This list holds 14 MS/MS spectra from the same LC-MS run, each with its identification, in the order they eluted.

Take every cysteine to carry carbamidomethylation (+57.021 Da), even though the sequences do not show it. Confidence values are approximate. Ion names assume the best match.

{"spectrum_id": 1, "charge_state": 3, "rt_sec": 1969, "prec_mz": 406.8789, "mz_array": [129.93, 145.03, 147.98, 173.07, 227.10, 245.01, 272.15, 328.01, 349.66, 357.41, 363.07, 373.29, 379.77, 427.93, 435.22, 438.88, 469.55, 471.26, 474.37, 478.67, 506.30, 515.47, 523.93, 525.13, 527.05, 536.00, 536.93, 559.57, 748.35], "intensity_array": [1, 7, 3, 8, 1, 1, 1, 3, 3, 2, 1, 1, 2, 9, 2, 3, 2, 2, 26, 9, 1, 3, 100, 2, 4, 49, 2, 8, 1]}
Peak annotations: 147.98 (y1 +E) | 748.35 (y6) | 438.88 (y7^2 +K) | 474.37 (y8^2 +A) | 523.93 (y9^2 +V) | 349.66 (y9^3) | 559.57 (y10^2 +A) | 173.07 (b2 +TA) | 471.26 (b5 +VAK) | 536.00 (b10^2) | 145.03 (a2)
Candidates, best first:
1. TAVAKNQAMRE (prob. 99%)
Calculated monoisotopic mass: 1217.6187 Da
Taxon: Schizosaccharomyces pombe

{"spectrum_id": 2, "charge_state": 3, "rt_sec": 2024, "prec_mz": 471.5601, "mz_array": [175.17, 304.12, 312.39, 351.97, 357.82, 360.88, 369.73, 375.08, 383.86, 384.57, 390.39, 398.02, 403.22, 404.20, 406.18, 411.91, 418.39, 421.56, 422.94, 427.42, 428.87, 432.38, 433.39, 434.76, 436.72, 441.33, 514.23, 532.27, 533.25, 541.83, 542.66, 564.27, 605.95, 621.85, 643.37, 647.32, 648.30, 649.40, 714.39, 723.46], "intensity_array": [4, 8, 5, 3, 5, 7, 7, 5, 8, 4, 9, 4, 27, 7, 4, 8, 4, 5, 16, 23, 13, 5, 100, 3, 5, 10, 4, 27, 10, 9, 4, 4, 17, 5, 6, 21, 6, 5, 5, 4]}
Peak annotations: 304.12 (y2 +RE) | 403.22 (y3 +V) | 532.27 (y4 +E) | 647.32 (y5 +D) | 541.83 (y9^2) | 605.95 (y10^2 +K) | 433.39 (y11^3 +S) | 383.86 (b7^2) | 422.94 (b11^3) | 514.23 (y4-H2O) | 175.17 (a2) | 441.33 (b8^2 or b4-H2O) | 404.20 (y3 M+1) | 533.25 (y4 M+1) | 648.30 (y5 M+1)
Candidates, best first:
1. DSKKGSYDEVRE (prob. 99%)
Calculated monoisotopic mass: 1411.6579 Da
Taxon: Schizosaccharomyces pombe

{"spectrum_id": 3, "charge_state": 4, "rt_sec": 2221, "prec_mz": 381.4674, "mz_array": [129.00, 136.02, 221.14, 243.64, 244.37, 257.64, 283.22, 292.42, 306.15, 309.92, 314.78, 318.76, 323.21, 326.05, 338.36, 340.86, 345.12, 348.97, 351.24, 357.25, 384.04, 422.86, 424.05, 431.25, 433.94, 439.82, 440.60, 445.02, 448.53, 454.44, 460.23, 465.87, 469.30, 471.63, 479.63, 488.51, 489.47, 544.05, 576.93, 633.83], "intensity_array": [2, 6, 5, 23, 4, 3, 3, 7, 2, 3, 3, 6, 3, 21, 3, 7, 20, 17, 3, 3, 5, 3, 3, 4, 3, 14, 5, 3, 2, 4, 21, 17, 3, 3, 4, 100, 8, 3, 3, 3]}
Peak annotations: 439.82 (y7^2) | 488.51 (y8^2 +P) | 633.83 (y10^2 +YQ) | 465.87 (y11^3 +K) | 136.02 (imm. Y)
Candidates, best first:
1. KKYQPIFSRRAE (prob. 99%)
Calculated monoisotopic mass: 1521.8416 Da
Taxon: Schizosaccharomyces pombe

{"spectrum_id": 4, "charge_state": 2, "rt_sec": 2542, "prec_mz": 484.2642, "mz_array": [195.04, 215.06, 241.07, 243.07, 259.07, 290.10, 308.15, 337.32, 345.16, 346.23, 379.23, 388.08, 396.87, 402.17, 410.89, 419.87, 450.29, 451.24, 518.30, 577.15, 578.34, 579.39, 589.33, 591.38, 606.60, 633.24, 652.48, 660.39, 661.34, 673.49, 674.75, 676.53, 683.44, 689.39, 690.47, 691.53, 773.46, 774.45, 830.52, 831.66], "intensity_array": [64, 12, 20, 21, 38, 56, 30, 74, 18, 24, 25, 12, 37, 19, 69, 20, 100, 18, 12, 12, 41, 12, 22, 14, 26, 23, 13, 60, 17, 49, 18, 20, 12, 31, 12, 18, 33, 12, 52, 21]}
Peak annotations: 518.30 (y4) | 589.33 (y5 +A) | 660.39 (y6 +A) | 773.46 (y7 +I) | 830.52 (y8 +G) | 195.04 (b2 +HG) | 308.15 (b3 +I) | 379.23 (b4 +A) | 450.29 (b5 +A) | 578.34 (b6 +K) | 691.53 (b7 +L) | 346.23 (b7^2) | 410.89 (b8^2 +E) | 290.10 (b3-H2O or b6^2) | 451.24 (b5 M+1) | 579.39 (b6 M+1) | 661.34 (y6 M+1) | 774.45 (y7 M+1) | 831.66 (y8 M+1)
Candidates, best first:
1. HGIAAKLEE (prob. 99%)
Calculated monoisotopic mass: 966.5134 Da
Taxon: Schizosaccharomyces pombe

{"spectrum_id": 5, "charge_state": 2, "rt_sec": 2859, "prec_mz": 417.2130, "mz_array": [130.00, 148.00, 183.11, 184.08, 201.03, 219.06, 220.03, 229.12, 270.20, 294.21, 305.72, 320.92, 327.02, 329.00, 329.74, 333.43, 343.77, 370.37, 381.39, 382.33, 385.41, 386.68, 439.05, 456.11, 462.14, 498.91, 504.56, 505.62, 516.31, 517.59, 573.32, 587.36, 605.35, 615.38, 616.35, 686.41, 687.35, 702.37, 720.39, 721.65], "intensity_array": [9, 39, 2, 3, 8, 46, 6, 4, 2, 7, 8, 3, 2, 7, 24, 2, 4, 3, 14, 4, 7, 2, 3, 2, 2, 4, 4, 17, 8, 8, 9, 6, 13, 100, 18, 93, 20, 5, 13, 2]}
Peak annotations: 148.00 (y1 +E) | 219.06 (y2 +A) | 605.35 (y5 +RMV) | 720.39 (y6 +D) | 229.12 (b2 +ID) | 385.41 (b3 +R) | 516.31 (b4 +M) | 615.38 (b5 +V) | 686.41 (b6 +A) | 702.37 (y6-H2O) | 201.03 (y2-H2O or a2) | 616.35 (b5 M+1) | 687.35 (b6 M+1)
Candidates, best first:
1. IDRMVAE (prob. 98%)
Calculated monoisotopic mass: 832.4113 Da
Taxon: Schizosaccharomyces pombe

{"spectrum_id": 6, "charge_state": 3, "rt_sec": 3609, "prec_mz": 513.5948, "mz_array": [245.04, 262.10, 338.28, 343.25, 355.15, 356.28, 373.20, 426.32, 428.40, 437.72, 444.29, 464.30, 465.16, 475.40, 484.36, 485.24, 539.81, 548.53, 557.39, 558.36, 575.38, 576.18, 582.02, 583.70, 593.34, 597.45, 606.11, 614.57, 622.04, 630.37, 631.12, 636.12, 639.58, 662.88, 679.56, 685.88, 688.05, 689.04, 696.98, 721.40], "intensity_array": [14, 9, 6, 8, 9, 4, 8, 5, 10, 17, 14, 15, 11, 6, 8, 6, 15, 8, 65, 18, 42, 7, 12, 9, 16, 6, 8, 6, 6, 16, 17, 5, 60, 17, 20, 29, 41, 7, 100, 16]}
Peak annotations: 262.10 (y2 +NE) | 548.53 (y9^2) | 606.11 (y10^2 +D) | 444.29 (b4) | 557.39 (b5 +I) | 343.25 (b6^2 +K) | 437.72 (b8^2 +ST) | 575.38 (b10^2 +FE) | 639.58 (b11^2 +Q) | 245.04 (y2-NH3) | 373.20 (y3-NH3) | 426.32 (b4-H2O) | 428.40 (b8-H2O^2) | 630.37 (b11-H2O^2) | 558.36 (b5 M+1)
Candidates, best first:
1. KTVDIKSTFEQNE (prob. 99%)
Calculated monoisotopic mass: 1537.7624 Da

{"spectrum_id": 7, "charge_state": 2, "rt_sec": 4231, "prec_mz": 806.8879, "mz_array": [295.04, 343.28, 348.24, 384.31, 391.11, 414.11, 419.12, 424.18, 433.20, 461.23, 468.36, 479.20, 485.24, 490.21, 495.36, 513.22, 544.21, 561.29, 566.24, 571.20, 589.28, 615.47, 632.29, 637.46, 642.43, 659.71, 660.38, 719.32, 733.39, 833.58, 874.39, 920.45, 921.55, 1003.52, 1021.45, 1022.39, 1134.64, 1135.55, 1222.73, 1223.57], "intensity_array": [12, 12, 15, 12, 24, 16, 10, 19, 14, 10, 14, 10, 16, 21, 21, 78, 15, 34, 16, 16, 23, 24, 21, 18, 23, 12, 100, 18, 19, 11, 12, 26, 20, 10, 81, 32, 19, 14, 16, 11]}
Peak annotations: 391.11 (y3 +KDE) | 632.29 (y5 +QL) | 719.32 (y6 +S) | 920.45 (y8 +SN) | 1021.45 (y9 +T) | 1134.64 (y10 +I) | 479.20 (b4) | 733.39 (b13^2) | 1022.39 (y9 M+1) | 1135.55 (y10 M+1)
Candidates, best first:
1. LDSYITSNSQLKDE (prob. 99%)
Calculated monoisotopic mass: 1611.7628 Da
Taxon: Schizosaccharomyces pombe

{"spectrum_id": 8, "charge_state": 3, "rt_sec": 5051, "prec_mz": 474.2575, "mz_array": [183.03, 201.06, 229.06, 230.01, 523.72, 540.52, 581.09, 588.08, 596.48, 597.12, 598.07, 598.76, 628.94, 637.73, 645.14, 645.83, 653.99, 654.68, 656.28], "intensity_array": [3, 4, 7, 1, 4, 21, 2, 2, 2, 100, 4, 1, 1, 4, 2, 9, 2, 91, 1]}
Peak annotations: 540.52 (y8^2) | 597.12 (y9^2 +L) | 654.68 (y10^2 +D) | 229.06 (b2 +ID) | 581.09 (b9^2) | 637.73 (b10^2 +L) | 201.06 (a2) | 645.83 (y10-NH3^2 or y10-H2O^2)
Candidates, best first:
1. IDLYNRWKALE (prob. 99%)
Calculated monoisotopic mass: 1419.7510 Da
Taxon: Schizosaccharomyces pombe

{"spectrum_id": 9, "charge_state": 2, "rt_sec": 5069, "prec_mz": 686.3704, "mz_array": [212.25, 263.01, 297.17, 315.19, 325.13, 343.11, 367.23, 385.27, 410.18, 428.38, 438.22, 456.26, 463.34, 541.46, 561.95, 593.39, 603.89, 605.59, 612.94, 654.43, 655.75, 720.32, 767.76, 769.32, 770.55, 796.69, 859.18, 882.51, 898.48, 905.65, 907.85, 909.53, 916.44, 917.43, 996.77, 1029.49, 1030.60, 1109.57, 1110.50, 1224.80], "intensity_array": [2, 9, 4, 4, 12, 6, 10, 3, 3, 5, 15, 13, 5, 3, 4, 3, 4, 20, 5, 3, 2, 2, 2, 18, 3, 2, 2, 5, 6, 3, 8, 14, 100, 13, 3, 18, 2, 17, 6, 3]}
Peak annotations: 263.01 (y2 +DE) | 463.34 (y4 +SL) | 410.18 (y7^2 +KEV) | 916.44 (y8 +P) | 1029.49 (y9 +I) | 343.11 (b4) | 456.26 (b5 +I) | 909.53 (b9) | 1109.57 (b11 +SL) | 898.48 (y8-H2O) | 325.13 (b4-H2O) | 438.22 (b5-H2O) | 315.19 (a4) | 428.38 (a5) | 917.43 (y8 M+1) | 1030.60 (y9 M+1) | 1110.50 (b11 M+1)
Candidates, best first:
1. AASIIPKEVSLDE (prob. 99%)
Calculated monoisotopic mass: 1370.7293 Da
Taxon: Schizosaccharomyces pombe

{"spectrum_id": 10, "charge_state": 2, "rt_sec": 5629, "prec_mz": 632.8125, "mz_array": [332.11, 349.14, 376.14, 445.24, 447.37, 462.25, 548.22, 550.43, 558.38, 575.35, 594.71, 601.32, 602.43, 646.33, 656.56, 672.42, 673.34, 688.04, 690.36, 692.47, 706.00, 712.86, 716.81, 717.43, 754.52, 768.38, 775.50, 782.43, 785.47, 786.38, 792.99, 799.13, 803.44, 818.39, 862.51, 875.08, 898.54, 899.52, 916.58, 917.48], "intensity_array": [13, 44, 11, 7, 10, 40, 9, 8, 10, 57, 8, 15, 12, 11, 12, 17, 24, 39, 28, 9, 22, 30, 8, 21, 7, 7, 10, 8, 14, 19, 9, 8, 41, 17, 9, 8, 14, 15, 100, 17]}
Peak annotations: 349.14 (y3 +SNE) | 462.25 (y4 +I) | 575.35 (y5 +L) | 646.33 (y6 +A) | 717.43 (y7 +A) | 818.39 (y8 +T) | 376.14 (b3 +NNF) | 447.37 (b4 +A) | 548.22 (b5 +T) | 690.36 (b7 +AA) | 803.44 (b8 +L) | 916.58 (b9 +I) | 332.11 (y3-NH3) | 445.24 (y4-NH3) | 601.32 (b6-H2O) | 672.42 (b7-H2O) | 673.34 (b7-NH3) | 785.47 (b8-H2O) | 786.38 (b8-NH3) | 898.54 (b9-H2O) | 899.52 (b9-NH3) | 917.48 (b9 M+1)
Candidates, best first:
1. NNFATAALISNE (prob. 99%)
Calculated monoisotopic mass: 1263.6095 Da
Taxon: Schizosaccharomyces pombe

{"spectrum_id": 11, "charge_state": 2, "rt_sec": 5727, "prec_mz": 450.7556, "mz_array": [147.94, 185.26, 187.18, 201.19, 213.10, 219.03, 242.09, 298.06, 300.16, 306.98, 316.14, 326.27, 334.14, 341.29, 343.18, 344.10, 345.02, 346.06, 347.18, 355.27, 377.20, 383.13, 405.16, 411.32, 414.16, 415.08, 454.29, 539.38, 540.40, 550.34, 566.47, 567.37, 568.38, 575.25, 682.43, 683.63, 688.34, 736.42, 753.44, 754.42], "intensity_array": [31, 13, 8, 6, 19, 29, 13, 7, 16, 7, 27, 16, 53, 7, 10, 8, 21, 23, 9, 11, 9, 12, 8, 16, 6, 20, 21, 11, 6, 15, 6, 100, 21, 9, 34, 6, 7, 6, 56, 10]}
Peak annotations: 147.94 (y1 +E) | 219.03 (y2 +A) | 334.14 (y3 +D) | 575.25 (y5 +QI) | 688.34 (y6 +L) | 213.10 (b2 +LV) | 326.27 (b3 +L) | 454.29 (b4 +Q) | 567.37 (b5 +I) | 682.43 (b6 +D) | 753.44 (b7 +A) | 201.19 (y2-H2O) | 316.14 (y3-H2O) | 550.34 (b5-NH3) | 736.42 (b7-NH3) | 185.26 (a2) | 539.38 (a5) | 568.38 (b5 M+1) | 683.63 (b6 M+1) | 754.42 (b7 M+1)
Candidates, best first:
1. LVLQIDAE (prob. 99%)
Calculated monoisotopic mass: 899.4964 Da

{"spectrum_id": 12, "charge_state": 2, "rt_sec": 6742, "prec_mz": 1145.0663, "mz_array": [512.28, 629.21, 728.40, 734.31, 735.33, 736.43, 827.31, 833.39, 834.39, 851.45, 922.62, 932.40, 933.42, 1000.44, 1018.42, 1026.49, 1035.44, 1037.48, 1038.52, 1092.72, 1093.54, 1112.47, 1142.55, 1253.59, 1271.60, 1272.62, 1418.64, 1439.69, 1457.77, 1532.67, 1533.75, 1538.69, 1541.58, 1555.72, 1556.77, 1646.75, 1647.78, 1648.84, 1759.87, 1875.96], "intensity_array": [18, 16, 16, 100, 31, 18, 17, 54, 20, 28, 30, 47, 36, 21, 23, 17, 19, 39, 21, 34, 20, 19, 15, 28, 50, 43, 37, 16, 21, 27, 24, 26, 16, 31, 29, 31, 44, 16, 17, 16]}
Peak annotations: 734.31 (y7) | 833.39 (y8 +V) | 932.40 (y9 +V) | 1142.55 (y11 +PI) | 1271.60 (y12 +E) | 1418.64 (y13 +F) | 1532.67 (y14 +N) | 1646.75 (y15 +N) | 1759.87 (y16 +I) | 1018.42 (b9) | 1555.72 (b14) | 1253.59 (y12-H2O) | 512.28 (b5-H2O) | 1000.44 (b9-H2O) | 1439.69 (b13-NH3) | 1538.69 (b14-NH3) | 1092.72 (b20^2 or y20-H2O^2) | 735.33 (y7 M+1) | 834.39 (y8 M+1) | 1272.62 (y12 M+1) | 1533.75 (y14 M+1) | 1556.77 (b14 M+1)
Candidates, best first:
1. SLDVDINNFEPIVVKQADADS (prob. 99%)
Calculated monoisotopic mass: 2288.1172 Da
Taxon: Schizosaccharomyces pombe

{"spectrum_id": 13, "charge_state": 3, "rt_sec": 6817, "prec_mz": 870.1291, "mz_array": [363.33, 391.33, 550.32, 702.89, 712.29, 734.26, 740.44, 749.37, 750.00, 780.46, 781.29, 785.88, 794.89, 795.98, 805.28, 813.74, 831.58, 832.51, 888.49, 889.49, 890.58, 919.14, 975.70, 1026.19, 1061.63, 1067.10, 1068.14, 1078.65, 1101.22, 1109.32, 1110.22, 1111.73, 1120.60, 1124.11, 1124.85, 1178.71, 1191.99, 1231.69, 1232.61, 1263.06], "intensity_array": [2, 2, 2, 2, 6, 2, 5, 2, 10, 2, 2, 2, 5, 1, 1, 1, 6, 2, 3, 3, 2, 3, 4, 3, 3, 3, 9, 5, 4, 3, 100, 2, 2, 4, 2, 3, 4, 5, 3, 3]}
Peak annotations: 831.58 (y7) | 888.49 (y8 +G) | 832.51 (y7 M+1)
Candidates, best first:
1. GGLYPATLKFPSDYPLGPPTLKFE (prob. 90%)
Calculated monoisotopic mass: 2607.3625 Da
Taxon: Schizosaccharomyces pombe

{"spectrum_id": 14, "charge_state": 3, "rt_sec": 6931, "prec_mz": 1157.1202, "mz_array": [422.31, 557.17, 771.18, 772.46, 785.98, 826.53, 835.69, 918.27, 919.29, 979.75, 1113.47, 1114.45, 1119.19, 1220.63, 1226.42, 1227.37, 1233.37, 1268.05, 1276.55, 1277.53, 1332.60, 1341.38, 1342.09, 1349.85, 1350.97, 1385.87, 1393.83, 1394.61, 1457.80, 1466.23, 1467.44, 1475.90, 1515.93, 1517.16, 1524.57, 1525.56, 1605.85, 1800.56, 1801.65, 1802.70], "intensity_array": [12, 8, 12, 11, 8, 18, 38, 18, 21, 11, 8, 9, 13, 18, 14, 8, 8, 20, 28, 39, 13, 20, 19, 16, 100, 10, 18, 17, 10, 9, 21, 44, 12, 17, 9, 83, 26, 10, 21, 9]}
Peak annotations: 422.31 (y3 +CNE) | 771.18 (y6 +SYV) | 918.27 (y7 +F) | 1233.37 (y10 +SDL) | 1800.56 (y15) | 1113.47 (b9) | 557.17 (b9^2) | 1226.42 (b10 +I) | 785.98 (b13^2 +NDD) | 835.69 (b14^2 +V) | 979.75 (b17^2 +SSD) | 1119.19 (b19^2 +DY) | 1276.55 (b22^2 +SDL) | 1349.85 (b23^2 +F) | 1393.83 (b24^2 +S) | 826.53 (b14-H2O^2) | 1466.23 (b25-H2O^2) | 1341.38 (b23-H2O^2 or b23-NH3^2) | 1524.57 (b26^2 or y26^2) | 1227.37 (b10 M+1)
Candidates, best first:
1. CM(ox)DSTRSCVINDDVSSDDYSDLFSYVCNE (prob. 90%)
Calculated monoisotopic mass: 3468.3374 Da
Taxon: Schizosaccharomyces pombe

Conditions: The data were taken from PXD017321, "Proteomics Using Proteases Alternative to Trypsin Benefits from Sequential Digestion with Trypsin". Derived from Schizosaccharomyces pombe OY26. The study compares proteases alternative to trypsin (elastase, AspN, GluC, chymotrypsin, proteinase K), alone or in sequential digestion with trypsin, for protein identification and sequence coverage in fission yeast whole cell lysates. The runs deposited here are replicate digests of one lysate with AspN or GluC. Experimental condition: strain: oy26; material: whole cell lysate; extract: in-gel digest with GluC. Digested with Glu-C. Run on LTQ Orbitrap Elite, fragmented with CID. Expect fragment mass errors of up to 0.5 m/z.